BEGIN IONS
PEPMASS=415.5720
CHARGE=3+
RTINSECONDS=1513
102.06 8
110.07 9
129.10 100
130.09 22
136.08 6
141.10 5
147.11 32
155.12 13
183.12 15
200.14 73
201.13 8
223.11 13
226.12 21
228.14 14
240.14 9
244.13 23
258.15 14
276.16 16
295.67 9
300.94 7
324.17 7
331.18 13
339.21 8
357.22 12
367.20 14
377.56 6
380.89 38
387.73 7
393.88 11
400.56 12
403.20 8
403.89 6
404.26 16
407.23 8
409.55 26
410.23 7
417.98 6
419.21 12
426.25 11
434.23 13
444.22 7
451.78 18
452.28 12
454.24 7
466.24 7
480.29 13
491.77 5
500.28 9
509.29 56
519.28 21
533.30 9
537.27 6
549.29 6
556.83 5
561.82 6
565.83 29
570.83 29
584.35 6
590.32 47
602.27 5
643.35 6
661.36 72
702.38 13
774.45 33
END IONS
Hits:
1. NLDKIAADKEK - high, 99%
Error: +13.6 ppm; Bonds covered: 9 of 10; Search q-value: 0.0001; Measured neutral mass: 1243.694 Da
Peak annotations:
- y1, 147.11
- y2, 276.16
- y4, 519.28
- y5, 590.32
- y5^2, 295.67
- y6, 661.36
- y6^2, 331.18
- y7, 774.45
- y7^2, 387.73
- y8^2, 451.78
- y9^2, 509.29
- y10^2, 565.83
- y10^3, 377.56
- b2, 228.14
- b5, 584.35
- y1-18, 129.10
- y1-17, 130.09
- y2-18, 258.15
- y6-18, 643.35
- y9-18^2, 500.28
- y10-18^2, 556.83
- b4-17, 454.24
- a2, 200.14
- internal DK, 244.13
- internal LDK, 357.22
- internal ADKE, 444.22
- imm. E, 102.06

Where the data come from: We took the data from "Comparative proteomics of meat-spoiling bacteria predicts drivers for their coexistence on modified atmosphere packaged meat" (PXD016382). The sample: material: bacterial cells; medium: meat simulation medium; time: exponential growth phase. Digested with trypsin. Mass spectrometer Q Exactive HF-X, fragmentation HCD.